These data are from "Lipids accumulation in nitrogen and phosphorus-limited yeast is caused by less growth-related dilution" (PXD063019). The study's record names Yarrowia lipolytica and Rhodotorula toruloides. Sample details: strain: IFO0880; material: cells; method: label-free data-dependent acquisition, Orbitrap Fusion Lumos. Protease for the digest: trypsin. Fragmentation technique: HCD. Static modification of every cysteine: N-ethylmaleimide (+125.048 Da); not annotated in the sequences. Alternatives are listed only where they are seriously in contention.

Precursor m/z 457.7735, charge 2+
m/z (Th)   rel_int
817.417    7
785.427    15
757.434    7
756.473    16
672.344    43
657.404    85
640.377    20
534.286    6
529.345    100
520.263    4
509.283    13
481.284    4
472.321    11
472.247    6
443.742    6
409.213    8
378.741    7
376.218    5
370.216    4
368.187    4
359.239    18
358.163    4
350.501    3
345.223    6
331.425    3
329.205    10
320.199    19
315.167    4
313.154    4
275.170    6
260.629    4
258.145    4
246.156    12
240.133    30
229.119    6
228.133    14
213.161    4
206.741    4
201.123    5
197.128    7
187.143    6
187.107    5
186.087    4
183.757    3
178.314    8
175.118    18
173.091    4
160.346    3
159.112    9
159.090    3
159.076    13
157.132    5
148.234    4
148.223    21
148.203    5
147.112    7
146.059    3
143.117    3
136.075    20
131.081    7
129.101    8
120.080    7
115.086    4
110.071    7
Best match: ASVQGIIAR - 99%
Formula: C39H71N13O12 | Calculated monoisotopic mass: 913.5345 Da | Precursor error: -2.3 ppm | Bonds covered: 7 of 8 | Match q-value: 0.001 | Observed mass: 913.532 Da | Residues the ladder does not order: A1-S2
Annotation:
131.081,a2
159.076,b2
159.112,SV-CO internal
175.118,y1
186.087,QG internal
187.107,SV internal
228.133,VQ internal
240.133,b3-H2O
246.156,y2
258.145,b3
315.167,SVQ internal
329.205,y6++
359.239,y3
368.187,b4-H2O
378.741,y7++
472.321,y4
529.345,y5
640.377,y6-NH3
657.404,y6
756.473,y7